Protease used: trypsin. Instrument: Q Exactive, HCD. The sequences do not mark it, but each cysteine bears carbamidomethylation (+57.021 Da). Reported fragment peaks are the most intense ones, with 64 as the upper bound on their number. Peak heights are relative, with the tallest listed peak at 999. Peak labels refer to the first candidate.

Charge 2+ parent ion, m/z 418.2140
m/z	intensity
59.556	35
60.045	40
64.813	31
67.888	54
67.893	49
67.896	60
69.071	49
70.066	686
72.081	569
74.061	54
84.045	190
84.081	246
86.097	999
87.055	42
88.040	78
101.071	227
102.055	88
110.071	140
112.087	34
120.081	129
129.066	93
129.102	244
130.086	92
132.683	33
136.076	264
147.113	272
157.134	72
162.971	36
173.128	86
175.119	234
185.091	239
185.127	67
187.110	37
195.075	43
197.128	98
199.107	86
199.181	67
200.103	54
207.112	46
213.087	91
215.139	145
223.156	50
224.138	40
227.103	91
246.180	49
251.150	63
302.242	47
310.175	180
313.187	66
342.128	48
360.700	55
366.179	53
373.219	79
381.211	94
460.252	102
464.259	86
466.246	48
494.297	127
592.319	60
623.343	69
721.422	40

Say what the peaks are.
[(86.097, "imm(L/I)"), (70.066, "imm(P)"), (147.113, "y1"), (136.076, "imm(Y)"), (84.081, "imm(K-NH3)"), (129.102, "y1-H2O"), (185.091, "a2"), (84.045, "imm(E-H2O)"), (310.175, "y2"), (494.297, "y4"), (381.211, "y3"), (130.086, "y1-NH3"), (227.103, "internal-PE"), (213.087, "b2"), (102.055, "imm(E)"), (199.107, "internal-PE-CO"), (88.040, "a1"), (157.134, "internal-LA-CO"), (623.343, "y5"), (185.127, "internal-LA"), (360.700, "y6++"), (342.128, "b3"), (195.075, "b2-H2O")]

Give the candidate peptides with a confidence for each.
DPELAYK
ID confidence: 0.99

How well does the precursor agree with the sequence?
The m/z should be 418.2134 in theory, so the error is +1.3 ppm.